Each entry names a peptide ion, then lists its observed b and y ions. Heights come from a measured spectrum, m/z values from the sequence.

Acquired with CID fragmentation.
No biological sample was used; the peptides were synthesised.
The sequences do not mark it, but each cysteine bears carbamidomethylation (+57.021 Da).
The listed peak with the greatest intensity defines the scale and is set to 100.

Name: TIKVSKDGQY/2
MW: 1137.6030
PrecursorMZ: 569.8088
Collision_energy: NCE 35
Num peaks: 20
182.081 6 y_1
215.139 5 b_2
310.140 3 y_2
343.234 4 b_3
398.695 1 y_7^2
415.243 2 b_8^2
442.302 22 b_4
462.743 100 y_8^2
479.272 22 b_9^2
482.188 1 y_4
519.285 4 y_9^2
529.334 6 b_5
610.283 6 y_5
657.429 3 b_6
697.315 45 y_6
772.456 2 b_7
796.384 49 y_7
829.478 2 b_8
924.479 30 y_8
957.536 7 b_9

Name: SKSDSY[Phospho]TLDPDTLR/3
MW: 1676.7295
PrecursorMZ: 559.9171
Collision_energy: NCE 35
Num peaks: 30
175.119 2 y_1
216.134 3 b_2
288.203 3 y_2
301.169 73 y_5^2
303.166 2 b_3
358.682 26 y_6^2
374.631 2 b_6^2
389.251 7 y_3
415.224 3 y_7^2
418.193 3 b_4
425.155 5 b_7^2
465.748 3 y_8^2
481.697 17 b_8^2
504.278 28 y_4
505.225 8 b_5
539.210 100 b_9^2
587.737 2 b_10^2
601.330 66 y_5
630.779 3 y_10^2
645.250 3 b_11^2
688.292 3 y_11^2
695.774 5 b_12^2
716.357 47 y_6
731.809 3 y_12^2
748.255 6 b_6
752.316 11 b_13^2
829.441 2 y_7
849.303 10 b_7
962.387 13 b_8
1077.414 20 b_9

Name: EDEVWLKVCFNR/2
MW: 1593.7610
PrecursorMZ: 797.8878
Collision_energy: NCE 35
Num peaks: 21
289.162 2 y_2
374.119 15 b_3
412.216 5 y_6^2
436.230 7 y_3
468.758 5 y_7^2
473.188 10 b_4
561.797 37 y_8^2
596.261 71 y_4
611.332 41 y_9^2
659.267 15 b_5
675.853 100 y_10^2
695.329 85 y_5
733.366 27 y_11^2
772.351 22 b_6
823.424 95 y_6
936.508 78 y_7
999.515 22 b_8
1122.588 76 y_8
1159.545 5 b_9
1221.656 5 y_9
1420.657 2 b_11

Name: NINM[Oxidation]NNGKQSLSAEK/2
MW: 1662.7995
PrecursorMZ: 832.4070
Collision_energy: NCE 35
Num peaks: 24
347.193 8 y_3
434.225 27 y_4
489.213 4 b_4
547.309 8 y_5
634.341 27 y_6
661.822 8 y_12^2
717.298 8 b_6
718.844 100 y_13^2
759.354 12 b_14^2
762.399 19 y_7
774.320 4 b_7
775.386 15 y_14^2
890.494 4 y_8
902.415 4 b_8
947.516 23 y_9
1030.474 12 b_9
1061.559 15 y_10
1175.601 19 y_11
1230.590 15 b_11
1317.622 8 b_12
1322.637 8 y_12
1388.659 12 b_13
1436.680 12 y_13
1517.701 8 b_14

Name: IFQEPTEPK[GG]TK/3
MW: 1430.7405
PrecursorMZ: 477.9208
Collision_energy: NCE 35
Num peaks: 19
248.160 3 y_2
261.160 29 b_2
294.179 80 y_4^2
358.701 16 y_5^2
389.218 7 b_3
409.224 4 y_6^2
457.751 16 y_7^2
490.298 4 y_3
518.261 14 b_4
522.272 3 y_8^2
586.301 87 y_9^2
587.351 100 y_4
592.801 1 b_9^2
615.314 3 b_5
659.836 40 y_10^2
716.361 13 b_6
817.441 1 y_6
845.404 8 b_7
914.494 2 y_7

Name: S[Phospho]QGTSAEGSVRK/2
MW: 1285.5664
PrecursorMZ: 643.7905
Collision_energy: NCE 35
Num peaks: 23
296.064 4 b_2
303.214 8 y_2
338.193 5 y_6^2
353.086 4 b_3
402.282 5 y_3
417.227 5 y_8^2
454.133 1 b_4
467.751 5 y_9^2
489.314 11 y_4
496.262 89 y_10^2
541.165 4 b_5
546.336 70 y_5
560.291 100 y_11^2
570.738 14 b_11^2
612.203 41 b_6
675.378 9 y_6
746.416 10 y_7
798.267 2 b_8
833.448 21 y_8
934.495 20 y_9
984.367 2 b_10
991.517 10 y_10
1140.468 14 b_11